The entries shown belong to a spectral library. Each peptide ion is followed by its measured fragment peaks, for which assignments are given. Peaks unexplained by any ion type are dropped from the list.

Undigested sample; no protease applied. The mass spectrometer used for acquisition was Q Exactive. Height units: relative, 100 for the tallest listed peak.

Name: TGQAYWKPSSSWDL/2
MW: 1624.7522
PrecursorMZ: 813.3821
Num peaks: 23
159.08 23 b2
159.09 98 imm(W)
185.09 9 int. PS
186.09 20 int. GQ
247.13 10 y2
274.12 9 int. SW
287.14 73 b3
302.11 19 int. WD
315.18 19 int. WK
340.16 11 b4-H2O
358.17 39 b4
521.24 22 b5
545.24 20 int. PSSSW
660.26 54 int. PSSSWD
707.31 20 b6
791.36 100 y7
901.45 8 y8-H2O
919.45 44 y8
1105.53 31 y9
1175.55 11 b11-H2O
1193.56 12 b11
1268.60 11 y10
1339.63 9 y11
How sure: 99%

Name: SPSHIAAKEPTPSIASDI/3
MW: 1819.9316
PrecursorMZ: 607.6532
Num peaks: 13
157.10 50 a2
185.09 74 b2
247.13 100 y2
409.18 54 b4
494.27 41 a5
522.27 56 b5
593.30 52 b6
652.34 74 b13++
664.34 77 b7
699.88 41 b14-H2O++
708.88 27 b14++
921.48 27 b9
1119.58 48 b11
How sure: 99%